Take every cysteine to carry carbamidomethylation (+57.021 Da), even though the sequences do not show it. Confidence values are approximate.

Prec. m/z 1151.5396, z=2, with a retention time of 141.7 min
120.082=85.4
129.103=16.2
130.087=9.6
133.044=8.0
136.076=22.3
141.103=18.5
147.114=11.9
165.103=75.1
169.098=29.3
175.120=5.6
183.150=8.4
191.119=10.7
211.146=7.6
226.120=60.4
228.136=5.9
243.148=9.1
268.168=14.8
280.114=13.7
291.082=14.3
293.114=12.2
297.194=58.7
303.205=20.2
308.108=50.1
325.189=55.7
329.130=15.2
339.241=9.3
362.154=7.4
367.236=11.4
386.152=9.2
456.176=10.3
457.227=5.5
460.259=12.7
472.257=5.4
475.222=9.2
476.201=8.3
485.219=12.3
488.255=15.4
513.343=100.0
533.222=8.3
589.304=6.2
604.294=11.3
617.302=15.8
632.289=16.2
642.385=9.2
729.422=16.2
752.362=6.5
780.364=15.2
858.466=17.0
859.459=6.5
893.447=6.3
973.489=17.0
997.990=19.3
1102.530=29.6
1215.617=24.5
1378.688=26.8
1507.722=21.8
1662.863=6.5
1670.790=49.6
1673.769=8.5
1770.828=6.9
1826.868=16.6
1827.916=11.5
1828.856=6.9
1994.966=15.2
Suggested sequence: FCPAGVYEYIEDESEPLGVK
Reliability: 99%
Molecular formula: C104H152N22O35S
Error: +5.9 ppm
Bonds covered: 15 of 19
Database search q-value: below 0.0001
Protein: Electron transfer flavoprotein-ubiquinone oxidoreductase (CAALFM_C501960CA, A0A1D8PNB3)
Species: Candida albicans
Precursor neutral mass: 2301.065 Da
Marked peaks: 120.082 immonium F | 129.103 y_1-H2O | 130.087 y_1-NH3 | 133.044 immonium C(cam) | 136.076 immonium Y | 141.103 int(PA-CO) | 147.114 y_1 | 169.098 int(PA) | 183.150 int(PL-CO) | 211.146 int(PL) | 226.120 int(PAG) | 228.136 int(AGV) | 268.168 int(PLG) | 280.114 a_2 | 293.114 int(YE) | 303.205 y_3 | 308.108 b_2 | 325.189 int(PAGV) | 329.130 int(CPA) | 367.236 int(PLGV) | 386.152 int(CPAG) | 456.176 int(YEY) | 476.201 b_4 | 488.255 int(PAGVY) | 513.343 y_5 | 533.222 b_5 | 604.294 a_6 | 632.289 b_6 | 642.385 y_6 | 729.422 y_7 | 858.466 y_8 | 973.489 y_9 | 997.990 y_18++ | 1102.530 y_10 | 1215.617 y_11 | 1378.688 y_12 | 1507.722 y_13 | 1670.790 y_14 | 1826.868 y_16 | 1994.966 y_18

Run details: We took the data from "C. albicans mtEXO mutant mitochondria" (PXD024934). Sample organism: Candida albicans. Sample details: material: isolated mitochondria; extract: FASP trypsin digest. Enzyme: trypsin. How were the spectra acquired? On LTQ Orbitrap Elite, using HCD.